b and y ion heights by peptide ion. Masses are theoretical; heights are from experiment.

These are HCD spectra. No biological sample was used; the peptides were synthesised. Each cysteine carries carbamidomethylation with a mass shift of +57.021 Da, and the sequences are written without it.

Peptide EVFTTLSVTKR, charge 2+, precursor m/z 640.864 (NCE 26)
> add_peak(175.119, 7.00) "y1"
> add_peak(229.118, 34.01) "b2"
> add_peak(303.214, 2.00) "y2"
> add_peak(376.187, 10.00) "b3"
> add_peak(402.751, 5.00) "y7²⁺"
> add_peak(404.262, 10.00) "y3"
> add_peak(453.274, 17.00) "y8²⁺"
> add_peak(477.234, 6.00) "b4"
> add_peak(503.330, 9.00) "y4"
> add_peak(526.809, 100.00) "y9²⁺"
> add_peak(576.343, 12.00) "y10²⁺"
> add_peak(578.282, 2.00) "b5"
> add_peak(590.362, 47.00) "y5"
> add_peak(691.366, 2.00) "b6"
> add_peak(703.446, 37.99) "y6"
> add_peak(804.494, 45.00) "y7"
> add_peak(905.541, 48.00) "y8"
> add_peak(1052.610, 46.00) "y9"

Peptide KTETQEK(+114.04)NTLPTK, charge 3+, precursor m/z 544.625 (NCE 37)
> add_peak(147.113, 21.00) "y1"
> add_peak(230.150, 7.00) "b2"
> add_peak(248.160, 18.99) "y2"
> add_peak(345.213, 100.00) "y3"
> add_peak(359.193, 4.00) "b3"
> add_peak(458.297, 13.00) "y4"
> add_peak(460.240, 6.00) "b4"
> add_peak(480.243, 2.00) "b7²⁺"
> add_peak(559.345, 10.00) "y5"
> add_peak(587.789, 1.00) "b9²⁺"
> add_peak(588.299, 6.00) "b5"
> add_peak(673.388, 22.00) "y6"
> add_peak(717.341, 12.00) "b6"
> add_peak(915.526, 6.00) "y7"
> add_peak(959.479, 3.00) "b7"
> add_peak(1044.568, 2.00) "y8"

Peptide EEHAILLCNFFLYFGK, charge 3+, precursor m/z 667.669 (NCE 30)
> add_peak(147.113, 10.00) "y1"
> add_peak(204.134, 48.00) "y2"
> add_peak(347.182, 2.00) "b6²⁺"
> add_peak(351.203, 62.99) "y3"
> add_peak(396.151, 15.00) "b3"
> add_peak(403.724, 3.00) "b7²⁺"
> add_peak(467.188, 39.99) "b4"
> add_peak(483.739, 3.00) "b8²⁺"
> add_peak(514.266, 70.02) "y4"
> add_peak(540.761, 3.00) "b9²⁺"
> add_peak(580.273, 66.99) "b5"
> add_peak(598.284, 4.00) "y9²⁺"
> add_peak(614.295, 12.00) "b10²⁺"
> add_peak(627.350, 73.00) "y5"
> add_peak(693.357, 98.00) "b6"
> add_peak(774.419, 100.00) "y6"
> add_peak(806.441, 49.00) "b7"
> add_peak(921.487, 27.00) "y7"
> add_peak(966.471, 15.00) "b8"
> add_peak(1035.530, 30.00) "y8"
> add_peak(1080.514, 18.01) "b9"
> add_peak(1195.560, 13.00) "y9"
> add_peak(1227.583, 4.00) "b10"
> add_peak(1374.651, 2.00) "b11"